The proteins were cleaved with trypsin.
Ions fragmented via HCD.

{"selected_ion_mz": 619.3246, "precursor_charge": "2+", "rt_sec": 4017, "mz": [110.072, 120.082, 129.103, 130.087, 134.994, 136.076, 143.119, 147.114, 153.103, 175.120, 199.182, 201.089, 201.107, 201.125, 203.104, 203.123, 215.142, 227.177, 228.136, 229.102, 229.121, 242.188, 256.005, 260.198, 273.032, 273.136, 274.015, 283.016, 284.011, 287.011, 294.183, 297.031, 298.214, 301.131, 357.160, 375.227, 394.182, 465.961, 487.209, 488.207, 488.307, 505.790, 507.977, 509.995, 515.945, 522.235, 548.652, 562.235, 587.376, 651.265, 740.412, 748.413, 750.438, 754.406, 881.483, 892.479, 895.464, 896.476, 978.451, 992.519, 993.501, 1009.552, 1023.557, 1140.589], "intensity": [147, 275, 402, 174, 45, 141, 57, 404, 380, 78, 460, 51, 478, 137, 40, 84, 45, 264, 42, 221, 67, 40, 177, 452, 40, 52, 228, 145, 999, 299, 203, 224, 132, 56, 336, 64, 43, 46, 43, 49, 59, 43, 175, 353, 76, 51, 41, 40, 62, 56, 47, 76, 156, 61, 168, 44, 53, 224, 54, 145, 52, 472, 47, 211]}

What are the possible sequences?
PMQMYVLDIK (0.99)

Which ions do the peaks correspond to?
y1 147.114; y2 260.198; y3 375.227; y4 488.307; y5 587.376; y6 750.438; y7 881.483; y8 1009.552; y9 1140.589; b2 229.102; b3 357.160; b4 488.207; b5 651.265; b8 978.451; y1-H2O 129.103; y1-NH3 130.087; y2-H2O 242.188; y8-NH3 992.519; a2 201.107; int. MYV 394.182; imm(Y) 136.076

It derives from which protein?
F-box only protein 42 (FBXO42, Q6P3S6), residues 643 to 652.

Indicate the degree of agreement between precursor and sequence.
Calculation gives m/z 619.3196, hence an error of +8.1 ppm.